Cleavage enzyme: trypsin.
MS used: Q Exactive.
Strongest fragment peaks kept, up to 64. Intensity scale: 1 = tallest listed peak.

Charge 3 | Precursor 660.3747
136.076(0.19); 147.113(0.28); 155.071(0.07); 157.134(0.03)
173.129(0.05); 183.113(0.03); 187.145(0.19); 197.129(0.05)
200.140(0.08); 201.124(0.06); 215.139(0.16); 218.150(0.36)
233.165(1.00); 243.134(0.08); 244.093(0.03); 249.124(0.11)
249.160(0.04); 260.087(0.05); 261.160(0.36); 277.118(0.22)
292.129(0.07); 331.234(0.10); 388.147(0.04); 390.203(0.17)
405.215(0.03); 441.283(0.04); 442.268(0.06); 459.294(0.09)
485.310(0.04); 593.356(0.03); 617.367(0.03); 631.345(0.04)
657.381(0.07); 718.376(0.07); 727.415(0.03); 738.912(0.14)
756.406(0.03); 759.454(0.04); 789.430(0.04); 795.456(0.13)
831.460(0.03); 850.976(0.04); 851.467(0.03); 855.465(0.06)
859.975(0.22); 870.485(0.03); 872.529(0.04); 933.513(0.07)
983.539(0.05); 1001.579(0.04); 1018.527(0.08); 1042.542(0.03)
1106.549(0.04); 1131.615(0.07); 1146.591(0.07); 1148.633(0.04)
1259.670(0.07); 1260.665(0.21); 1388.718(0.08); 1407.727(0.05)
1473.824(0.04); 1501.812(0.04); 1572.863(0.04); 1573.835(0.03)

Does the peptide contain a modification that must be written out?
Nope.

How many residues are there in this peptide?
The peptide is 17 residues long.

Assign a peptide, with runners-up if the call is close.
LFELYQVRVLSGDQLAK 0.99

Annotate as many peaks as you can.
y1: 147.113
y2: 218.150
y3: 331.234
y4: 459.294
y6: 631.345
y7: 718.376
y8: 831.460
y11++: 593.356
y12++: 657.381
y13++: 738.912
y14++: 795.456
y15++: 859.975
y16++: 933.513
b2: 261.160
b3: 390.203
y2-H2O: 200.140
y2-NH3: 201.124
y4-H2O: 441.283
y4-NH3: 442.268
y14-NH3: 1572.863
y15-H2O++: 850.976
y15-NH3++: 851.467
b9-NH3: 1131.615
a2: 233.165
internal-EL-CO: 215.139
internal-EL: 243.134
internal-DQ: 244.093
internal-FE-CO: 249.124
internal-SGD: 260.087
internal-FE: 277.118
internal-YQ: 292.129
internal-SGDQ: 388.147
internal-LYQ: 405.215
Imm-Y: 136.076

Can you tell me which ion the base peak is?
m/z 233.165, ion a2, the first 2 residues (LF), charge 1+, minus CO.